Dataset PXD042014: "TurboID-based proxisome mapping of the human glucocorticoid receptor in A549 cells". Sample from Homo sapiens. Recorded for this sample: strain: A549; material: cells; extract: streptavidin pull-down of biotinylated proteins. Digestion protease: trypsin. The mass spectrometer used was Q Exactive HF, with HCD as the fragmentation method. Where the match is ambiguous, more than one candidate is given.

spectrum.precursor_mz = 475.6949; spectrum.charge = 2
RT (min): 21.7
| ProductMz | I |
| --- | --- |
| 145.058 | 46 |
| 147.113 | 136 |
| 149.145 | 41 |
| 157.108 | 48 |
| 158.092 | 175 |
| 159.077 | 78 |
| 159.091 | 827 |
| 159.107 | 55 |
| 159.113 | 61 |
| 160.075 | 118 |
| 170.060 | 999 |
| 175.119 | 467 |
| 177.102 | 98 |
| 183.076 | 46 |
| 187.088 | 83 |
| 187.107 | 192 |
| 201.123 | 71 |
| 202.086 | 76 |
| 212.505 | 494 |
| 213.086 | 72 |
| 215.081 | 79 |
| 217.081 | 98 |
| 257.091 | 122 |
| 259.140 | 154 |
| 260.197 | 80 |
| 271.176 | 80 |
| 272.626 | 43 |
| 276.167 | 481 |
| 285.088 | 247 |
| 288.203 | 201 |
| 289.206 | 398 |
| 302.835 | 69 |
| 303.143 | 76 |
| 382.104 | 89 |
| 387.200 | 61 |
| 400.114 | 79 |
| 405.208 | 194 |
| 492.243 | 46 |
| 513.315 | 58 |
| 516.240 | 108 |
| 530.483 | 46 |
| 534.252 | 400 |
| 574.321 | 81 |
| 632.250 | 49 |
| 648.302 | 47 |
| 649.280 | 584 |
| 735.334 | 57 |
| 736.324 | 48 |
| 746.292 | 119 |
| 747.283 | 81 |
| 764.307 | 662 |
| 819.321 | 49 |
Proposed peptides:
1. WDDEETR (99%)
Modified residues: none | Molecular formula: C39H55N11O17 | Explained intensity: 48% | Bond coverage: 6 of 6 | Protein: Propionyl-CoA carboxylase alpha chain, mitochondrial (PCCA, P05165) | Residues: 233-239 | Organism: Homo sapiens | Order taken from the database: none
Labelled peaks: 175.12 (y1); 276.17 (y2); 405.21 (y3); 534.25 (y4); 649.28 (y5); 764.31 (y6); 157.11 (y1-H2O); 158.09 (y1-NH3); 259.14 (y2-NH3); 387.20 (y3-H2O); 516.24 (y4-H2O); 632.25 (y5-NH3); 746.29 (y6-H2O); 747.28 (y6-NH3); 159.09 (imm. W)